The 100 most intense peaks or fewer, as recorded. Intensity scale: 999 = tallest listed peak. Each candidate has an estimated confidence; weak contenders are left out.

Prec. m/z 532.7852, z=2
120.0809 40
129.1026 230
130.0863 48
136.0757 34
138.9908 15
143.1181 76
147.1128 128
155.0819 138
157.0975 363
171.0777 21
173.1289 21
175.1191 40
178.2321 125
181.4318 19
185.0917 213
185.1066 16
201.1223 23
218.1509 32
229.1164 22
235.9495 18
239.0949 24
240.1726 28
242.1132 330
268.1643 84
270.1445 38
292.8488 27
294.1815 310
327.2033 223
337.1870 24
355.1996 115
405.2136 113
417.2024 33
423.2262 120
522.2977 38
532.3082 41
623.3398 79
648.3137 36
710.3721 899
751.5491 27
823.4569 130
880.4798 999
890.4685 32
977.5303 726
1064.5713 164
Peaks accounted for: y_8 at 880.48, y_6 at 710.37, y_9 at 977.53, a_2 at 157.10, b_3 at 242.11, y_2 at 294.18, y_1-18 at 129.10, a_4 at 327.20, b_2 at 185.09, internal-PG at 155.08, y_7 at 823.46, y_1 at 147.11, y_3 at 423.23, b_4 at 355.20, y_3-18 at 405.21, internal-PGI at 268.16, y_5 at 623.34, y_1-17 at 130.09, imm(F) at 120.08, y_4 at 522.30, b_4-18 at 337.19, internal-IS at 201.12, internal-VE at 229.12, internal-IS-28 at 173.13
Leading candidate: SPGISTVEFK
How sure: 99%
Runners-up: none
PTMs: none; Chemical formula: C48H77N11O16; Theoretical neutral mass: 1063.5550 Da; Error: +0.8 ppm; Cleavages seen: 9 of 9; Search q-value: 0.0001; Organism: Trichoplusia ni; Measured neutral mass: 1063.556 Da; Residues the ladder does not order: none

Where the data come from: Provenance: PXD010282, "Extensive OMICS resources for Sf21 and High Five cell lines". Organisms in this study: Spodoptera frugiperda and Trichoplusia ni. Sample conditions: strain: High Five; material: cells; extract: tryptic peptides, high pH reversed-phase prefractionated; method: MaxQuant Andromeda peak list, HCD FTMS. Proteolysis was carried out with trypsin. Where isotope peaks gave a fragment's charge, it was converted to its singly charged m/z.